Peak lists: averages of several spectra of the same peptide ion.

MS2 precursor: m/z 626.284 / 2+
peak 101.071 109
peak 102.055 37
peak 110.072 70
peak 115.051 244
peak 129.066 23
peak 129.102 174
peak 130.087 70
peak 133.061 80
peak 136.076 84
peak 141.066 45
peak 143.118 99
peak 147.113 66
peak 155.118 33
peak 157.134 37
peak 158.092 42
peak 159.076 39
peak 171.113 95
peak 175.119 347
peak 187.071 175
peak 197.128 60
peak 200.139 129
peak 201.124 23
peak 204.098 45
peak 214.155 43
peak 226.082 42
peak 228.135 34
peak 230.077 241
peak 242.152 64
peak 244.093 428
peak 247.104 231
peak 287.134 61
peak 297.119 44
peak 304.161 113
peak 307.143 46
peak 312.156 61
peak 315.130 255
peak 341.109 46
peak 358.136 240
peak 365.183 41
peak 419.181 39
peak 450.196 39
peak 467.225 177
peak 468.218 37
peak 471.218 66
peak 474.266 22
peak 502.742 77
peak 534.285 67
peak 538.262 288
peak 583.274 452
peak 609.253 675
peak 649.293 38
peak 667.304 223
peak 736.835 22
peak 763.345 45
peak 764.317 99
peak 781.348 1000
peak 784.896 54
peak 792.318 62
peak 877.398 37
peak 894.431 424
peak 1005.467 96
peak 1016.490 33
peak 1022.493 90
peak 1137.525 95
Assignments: 101.071 is Q immonium; 102.055 is E immonium; 115.051 is b1; 136.076 is Y immonium; 158.092 is y1-NH3; 175.119 is y1; 200.139 is int(IN-CO); 214.155 is int(QI-CO); 228.135 is int(IN); 230.077 is b2; 242.152 is int(QI); 244.093 is int(DQ); 287.134 is y2-NH3; 297.119 is int(NEA-H2O); 304.161 is y2; 315.130 is int(NEA); 341.109 is b3-NH3; 358.136 is b3; 450.196 is y3-NH3; 467.225 is y3; 471.218 is b4; 502.742 is y8-H2O++; 538.262 is y4; 649.293 is y5-H2O; 667.304 is y5; 764.317 is y6-NH3; 781.348 is y6; 877.398 is y7-NH3; 894.431 is y7; 1005.467 is y8-NH3; 1022.493 is y8; 1137.525 is y9
ID: [+43.0058]-ADQINEAYER
Certainty: 0.99
Theoretical neutral mass: 1250.5527 Da; Intensity explained: 63%; Protein match: Aldehyde reductase YahK (yahK, P75691); Location: 321-330

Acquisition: Source organism: Escherichia coli. Fragmentation was done with HCD.